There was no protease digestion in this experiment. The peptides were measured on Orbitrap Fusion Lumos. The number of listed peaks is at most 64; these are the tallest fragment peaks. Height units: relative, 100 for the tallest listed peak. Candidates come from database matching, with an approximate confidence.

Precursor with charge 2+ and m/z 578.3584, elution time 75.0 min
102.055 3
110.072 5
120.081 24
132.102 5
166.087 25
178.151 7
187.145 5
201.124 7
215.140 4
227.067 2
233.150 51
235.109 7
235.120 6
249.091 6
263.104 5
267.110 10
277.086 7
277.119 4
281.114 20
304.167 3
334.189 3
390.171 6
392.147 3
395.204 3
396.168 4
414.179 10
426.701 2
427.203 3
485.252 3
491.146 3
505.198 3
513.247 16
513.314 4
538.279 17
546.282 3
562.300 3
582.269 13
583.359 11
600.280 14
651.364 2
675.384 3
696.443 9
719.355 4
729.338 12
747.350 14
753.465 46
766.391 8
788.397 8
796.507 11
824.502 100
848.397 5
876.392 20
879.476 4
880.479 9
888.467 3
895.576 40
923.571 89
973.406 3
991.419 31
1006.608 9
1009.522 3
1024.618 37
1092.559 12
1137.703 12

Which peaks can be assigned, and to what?
Imm-E (102.055); y1 (132.102); int VT (201.124); y2-H2O (215.140); y2 (233.150); b5 (583.359); b6 (696.443); b7 (753.465); a8 (796.507); b8 (824.502); a9 (895.576); b9 (923.571); b10-H2O (1006.608); b10 (1024.618)

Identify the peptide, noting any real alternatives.
RLLAEIGAVTL 0.99
Likely co-fragmented peptide: HEFVSFEDF (2+, m/z 578.75): y1 (166.087); b2 (267.110); y2 (281.114); b3 (414.179); b4 (513.247); b5 (600.280); b6 (747.350); b7 (876.392); b8 (991.419)